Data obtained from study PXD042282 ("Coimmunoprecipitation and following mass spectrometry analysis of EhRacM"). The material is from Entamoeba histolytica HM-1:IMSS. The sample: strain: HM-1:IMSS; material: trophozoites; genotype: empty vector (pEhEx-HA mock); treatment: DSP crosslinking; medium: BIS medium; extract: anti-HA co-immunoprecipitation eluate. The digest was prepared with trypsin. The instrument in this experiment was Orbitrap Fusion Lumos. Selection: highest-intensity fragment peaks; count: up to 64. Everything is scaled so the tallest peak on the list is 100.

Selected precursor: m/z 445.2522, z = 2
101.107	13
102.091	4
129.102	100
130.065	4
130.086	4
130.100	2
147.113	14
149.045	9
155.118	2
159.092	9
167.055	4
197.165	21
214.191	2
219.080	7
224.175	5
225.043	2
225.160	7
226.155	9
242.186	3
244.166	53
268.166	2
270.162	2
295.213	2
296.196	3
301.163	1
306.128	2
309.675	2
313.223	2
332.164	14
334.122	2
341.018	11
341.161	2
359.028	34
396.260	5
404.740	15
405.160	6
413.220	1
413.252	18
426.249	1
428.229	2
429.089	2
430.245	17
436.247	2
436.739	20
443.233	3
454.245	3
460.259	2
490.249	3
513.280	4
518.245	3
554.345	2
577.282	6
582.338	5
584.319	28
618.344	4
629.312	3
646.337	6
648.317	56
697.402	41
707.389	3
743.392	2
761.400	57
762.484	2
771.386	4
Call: KLAM(+15.99)WPK, very strong, 99%
Molecular formula: C42H68N10O9S
Monoisotopic mass: 888.4891 Da
Share of listed intensity explained: 80%
Bonds covered: 6 of 6
Observed mass: 888.490 Da
Residues whose order the peaks leave open: none
Assignments:
ion	m/z
y1	147.113
y2	244.166
y3	430.245
y4	577.282
y5	648.317
y6	761.400
b2	242.186
b3	313.223
b4	460.259
b5	646.337
b6	743.392
y1-H2O	129.102
y1-NH3	130.086
y2-H2O	226.155
y3-NH3	413.220
y4-CH4SO	513.280
y5-CH4SO	584.319
y6-CH4SO	697.402
b2-H2O	224.175
b2-NH3	225.160
b3-H2O	295.213
b3-NH3	296.196
b4-CH4SO	396.260
b4-NH3	443.233
b5-CH4SO	582.338
b5-NH3	629.312
a1	101.107
a2	214.191
a5	618.344
p-CH4SO++	413.252
p-H2O++	436.247
p-NH3++	436.739
int. AM(+15.99)	219.080
int. M(+15.99)W-CO	306.128
int. LAM(+15.99)	332.164
int. M(+15.99)W	334.122
int. AM(+15.99)W	405.160
int. LAM(+15.99)W	518.245
W immonium	159.092